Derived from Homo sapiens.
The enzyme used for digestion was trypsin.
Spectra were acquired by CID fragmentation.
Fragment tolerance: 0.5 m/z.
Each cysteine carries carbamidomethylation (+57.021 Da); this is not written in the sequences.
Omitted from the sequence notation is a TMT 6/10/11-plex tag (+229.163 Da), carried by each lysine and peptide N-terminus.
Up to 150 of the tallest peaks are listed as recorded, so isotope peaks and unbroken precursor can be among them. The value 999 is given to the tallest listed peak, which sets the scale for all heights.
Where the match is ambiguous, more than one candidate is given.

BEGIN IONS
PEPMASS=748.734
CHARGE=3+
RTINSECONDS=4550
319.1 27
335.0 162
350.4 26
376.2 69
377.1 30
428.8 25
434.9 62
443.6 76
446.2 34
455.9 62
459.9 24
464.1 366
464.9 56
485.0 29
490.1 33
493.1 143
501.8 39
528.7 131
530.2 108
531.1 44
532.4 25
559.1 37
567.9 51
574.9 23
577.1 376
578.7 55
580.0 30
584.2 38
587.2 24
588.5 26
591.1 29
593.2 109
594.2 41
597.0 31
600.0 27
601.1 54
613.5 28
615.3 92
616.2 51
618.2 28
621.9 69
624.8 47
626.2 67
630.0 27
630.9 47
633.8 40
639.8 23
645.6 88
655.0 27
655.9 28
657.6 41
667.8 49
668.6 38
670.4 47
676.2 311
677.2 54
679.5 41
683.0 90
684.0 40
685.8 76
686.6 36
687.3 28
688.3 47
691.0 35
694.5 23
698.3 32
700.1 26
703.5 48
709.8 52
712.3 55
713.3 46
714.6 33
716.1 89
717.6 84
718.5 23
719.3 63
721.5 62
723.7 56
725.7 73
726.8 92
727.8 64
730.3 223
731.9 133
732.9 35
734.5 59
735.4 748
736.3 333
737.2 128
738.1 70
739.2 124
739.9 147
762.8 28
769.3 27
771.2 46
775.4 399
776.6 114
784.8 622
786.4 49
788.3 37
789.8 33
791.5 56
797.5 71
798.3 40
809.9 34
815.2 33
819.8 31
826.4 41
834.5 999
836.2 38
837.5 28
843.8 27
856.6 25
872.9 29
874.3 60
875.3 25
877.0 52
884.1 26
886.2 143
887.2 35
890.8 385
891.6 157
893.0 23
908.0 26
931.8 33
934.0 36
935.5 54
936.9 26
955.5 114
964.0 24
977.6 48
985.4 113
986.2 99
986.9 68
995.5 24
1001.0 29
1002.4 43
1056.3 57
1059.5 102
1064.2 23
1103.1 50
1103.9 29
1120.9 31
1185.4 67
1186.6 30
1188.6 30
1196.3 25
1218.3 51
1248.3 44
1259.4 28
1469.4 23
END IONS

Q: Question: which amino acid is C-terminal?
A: R, arginine.

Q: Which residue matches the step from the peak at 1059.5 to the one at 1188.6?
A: Measured gap 129.1 versus residue mass 129.0: a match to glutamate (E).

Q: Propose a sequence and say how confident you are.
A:
1) ELQNTAVAEGQVVVLECR, probability 99%

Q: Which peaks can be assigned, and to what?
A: 834.5 = b14^2; 735.4 = b12^2; 784.8 = b13^2; 775.4 = y6; 890.8 = b15^2; 577.1 = y4; 464.1 = y3; 676.2 = y5; 335.0 = y2; 528.7 = b8^2; 955.5 = b16^2; 776.6 = y6 iso1; 985.4 = b7; 593.2 = b9^2; 530.2 = y9^2; 1059.5 = y9; 726.8 = b12-18^2 or b12-17^2; 874.3 = y7; 464.9 = y3 iso1; 677.2 = y5 iso1; 1002.4 = y8; 815.2 = b5; 1188.6 = y10; 875.3 = y7 iso1

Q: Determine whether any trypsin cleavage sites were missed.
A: Zero missed sites.